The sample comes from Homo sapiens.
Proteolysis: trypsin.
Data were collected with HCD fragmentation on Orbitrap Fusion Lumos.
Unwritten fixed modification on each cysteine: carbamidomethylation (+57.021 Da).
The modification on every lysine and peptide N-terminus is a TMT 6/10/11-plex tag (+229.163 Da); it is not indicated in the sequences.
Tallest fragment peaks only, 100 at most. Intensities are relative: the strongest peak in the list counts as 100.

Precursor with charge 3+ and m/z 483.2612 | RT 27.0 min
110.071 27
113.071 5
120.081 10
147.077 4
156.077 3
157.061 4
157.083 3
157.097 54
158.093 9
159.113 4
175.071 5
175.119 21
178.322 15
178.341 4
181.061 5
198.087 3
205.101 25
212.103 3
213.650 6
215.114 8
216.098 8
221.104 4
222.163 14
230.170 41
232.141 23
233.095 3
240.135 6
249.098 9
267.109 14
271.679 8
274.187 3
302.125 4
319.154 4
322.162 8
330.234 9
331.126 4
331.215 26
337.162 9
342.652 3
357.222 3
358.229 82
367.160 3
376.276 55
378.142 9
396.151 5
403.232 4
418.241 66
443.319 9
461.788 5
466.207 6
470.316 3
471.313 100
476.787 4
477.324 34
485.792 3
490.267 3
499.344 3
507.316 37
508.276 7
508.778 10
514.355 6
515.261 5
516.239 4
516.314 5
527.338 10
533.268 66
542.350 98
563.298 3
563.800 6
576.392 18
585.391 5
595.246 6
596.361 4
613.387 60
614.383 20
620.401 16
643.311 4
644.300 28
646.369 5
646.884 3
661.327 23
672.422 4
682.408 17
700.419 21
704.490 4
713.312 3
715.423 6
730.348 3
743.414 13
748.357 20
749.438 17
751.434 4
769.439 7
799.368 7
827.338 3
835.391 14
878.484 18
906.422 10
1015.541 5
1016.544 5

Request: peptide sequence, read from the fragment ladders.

The precursor is at m/z 483.2612, its charge is 3+, and its neutral mass is 1446.762 Da.

The y-ion series, read from the C-terminus, with a start of 19.018 (water plus a proton):
y1 175.119: +156.101 = R
y2 232.141: +57.022 = G
y4 418.241: +186.100 = a mass that would fit S + V
y5 533.268: +115.027 = D
y6 661.327: +128.059 = Q
y7 748.357: +87.030 = S
y8 835.391: +87.034 = S
y9 906.422: +71.031 = A
MH+ - last y ion: 541.35 = maybe R + R, after taking off the terminal +229.16

b ladder as read from the N-terminus, with a proton (1.007) as the base:
b1 358.229: +357.222 = Q with the terminal +229.16
b2 471.313: +113.084 = L/I
b3 542.350: +71.037 = A
b4 613.387: +71.037 = A
b5 700.419: +87.032 = S

Reading, N- to C-terminus: QLAASSQD[186.100 Da]GR (unresolved stretches are given as masses). L = Leu or Ile.

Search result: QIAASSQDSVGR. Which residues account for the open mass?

- SV: calculated 186.100, observed 186.100
Peptide mass: 1446.763 Da (calculated).

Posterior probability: 0.99
Interpreted peaks:
  175.119 y1
  232.141 y2
  418.241 y4
  533.268 y5
  661.327 y6
  748.357 y7
  835.391 y8
  906.422 y9
  358.229 b1
  471.313 b2
  542.350 b3
  613.387 b4
  700.419 b5
  158.093 y1-NH3
  215.114 y2-NH3
  515.261 y5-H2O
  516.239 y5-NH3
  643.311 y6-H2O
  644.300 y6-NH3
  322.162 y6-H2O++
  730.348 y7-H2O
  596.361 b4-NH3
  682.408 b5-H2O
  769.439 b6-H2O
  330.234 a1
  443.319 a2
  514.355 a3
  585.391 a4
  672.422 a5
  147.077 internal-SS-CO
  157.061 internal-SS-H2O
  157.097 internal-VG
  175.071 internal-SS
  198.087 internal-SQ-H2O
  216.098 internal-SQ
  331.126 internal-SQD
  230.170 tag ion